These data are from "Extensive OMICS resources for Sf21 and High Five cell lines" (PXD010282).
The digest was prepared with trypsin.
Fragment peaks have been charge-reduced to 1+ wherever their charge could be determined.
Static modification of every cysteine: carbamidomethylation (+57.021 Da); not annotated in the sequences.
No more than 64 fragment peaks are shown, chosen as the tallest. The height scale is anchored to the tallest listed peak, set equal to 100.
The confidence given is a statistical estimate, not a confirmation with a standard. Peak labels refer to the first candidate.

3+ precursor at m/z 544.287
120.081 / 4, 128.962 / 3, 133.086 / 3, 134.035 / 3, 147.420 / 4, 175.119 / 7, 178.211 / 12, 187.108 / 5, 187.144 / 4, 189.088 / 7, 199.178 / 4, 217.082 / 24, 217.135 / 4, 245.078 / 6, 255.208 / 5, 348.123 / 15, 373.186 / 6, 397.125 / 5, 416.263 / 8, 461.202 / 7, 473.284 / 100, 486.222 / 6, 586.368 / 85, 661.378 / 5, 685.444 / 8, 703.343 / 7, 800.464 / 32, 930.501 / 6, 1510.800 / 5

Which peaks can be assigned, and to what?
{"y1+": 175.12, "a2+": 189.09, "b2+": 217.08, "ED internal": 245.08, "b3+": 348.12, "y3+": 416.26, "b4+": 461.20, "y4+": 473.28, "QLED internal": 486.22, "y5+": 586.37, "y7+": 800.46}

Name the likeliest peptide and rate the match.
SEMIQLEDVLGQLR
Confidence in the match: firm

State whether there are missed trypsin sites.
None were missed.

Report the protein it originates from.
E3 ubiquitin protein ligase (LOC113491748, A0A7E5V8V6, Trichoplusia ni), residues 406 to 419.

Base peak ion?
The ion y4+ gives the peak at m/z 473.284; it corresponds to the last 4 residues (GQLR), charge 1+.